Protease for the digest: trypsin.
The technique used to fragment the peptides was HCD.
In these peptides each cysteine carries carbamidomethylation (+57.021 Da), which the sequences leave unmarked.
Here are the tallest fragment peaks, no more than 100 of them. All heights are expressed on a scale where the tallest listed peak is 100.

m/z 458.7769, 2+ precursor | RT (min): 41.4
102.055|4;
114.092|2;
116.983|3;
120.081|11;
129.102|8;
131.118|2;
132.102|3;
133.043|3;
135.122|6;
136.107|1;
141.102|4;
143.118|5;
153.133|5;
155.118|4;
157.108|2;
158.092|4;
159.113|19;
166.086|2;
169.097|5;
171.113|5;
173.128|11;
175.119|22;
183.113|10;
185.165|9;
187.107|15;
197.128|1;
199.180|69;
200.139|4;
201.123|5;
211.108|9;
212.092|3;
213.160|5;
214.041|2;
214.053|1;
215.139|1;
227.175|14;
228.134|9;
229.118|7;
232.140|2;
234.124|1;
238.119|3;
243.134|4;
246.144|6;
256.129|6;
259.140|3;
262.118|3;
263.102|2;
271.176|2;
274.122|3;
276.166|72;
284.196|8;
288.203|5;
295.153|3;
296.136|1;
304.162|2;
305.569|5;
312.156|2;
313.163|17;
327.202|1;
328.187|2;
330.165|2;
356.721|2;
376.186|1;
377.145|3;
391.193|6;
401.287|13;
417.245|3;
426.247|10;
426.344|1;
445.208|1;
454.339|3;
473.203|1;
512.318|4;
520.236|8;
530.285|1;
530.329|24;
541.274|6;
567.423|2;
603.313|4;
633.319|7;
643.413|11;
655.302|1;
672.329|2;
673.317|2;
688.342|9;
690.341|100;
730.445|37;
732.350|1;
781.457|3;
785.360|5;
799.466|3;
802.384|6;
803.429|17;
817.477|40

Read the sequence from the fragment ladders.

Given a precursor m/z of 458.7769 and a charge of 2+, the neutral mass equals 915.539 Da.

With water plus a proton (19.018) as the starting point, the y ladder from the C-terminus reads:
y1 175.119: +156.101 = R
y2 288.203: +113.084 = L/I
y3 401.287: +113.084 = L/I
y4 530.329: +129.042 = E
y5 643.413: +113.084 = L/I
y6 730.445: +87.032 = S
y7 817.477: +87.032 = S
MH+ - last y ion: 99.07 = V

Record: peptide VSSLEILR, matched; mass 915.539 Da, calculated. Note that the steps do not separate L from I.

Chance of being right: 0.99
Identified fragments: 102.055 = imm E | 157.108 = y_1-H2O | 158.092 = y_1-NH3 | 159.113 = a_2 | 169.097 = b_2-H2O | 175.119 = y_1 | 187.107 = b_2 | 246.144 = a_3 | 256.129 = b_3-H2O | 271.176 = y_2-NH3 | 288.203 = y_2 | 312.156 = SLE-H2O internal | 330.165 = SLE internal | 356.721 = y_6-H2O++ | 401.287 = y_3 | 512.318 = y_4-H2O | 530.329 = y_4 | 643.413 = y_5 | 730.445 = y_6 | 799.466 = y_7-H2O | 817.477 = y_7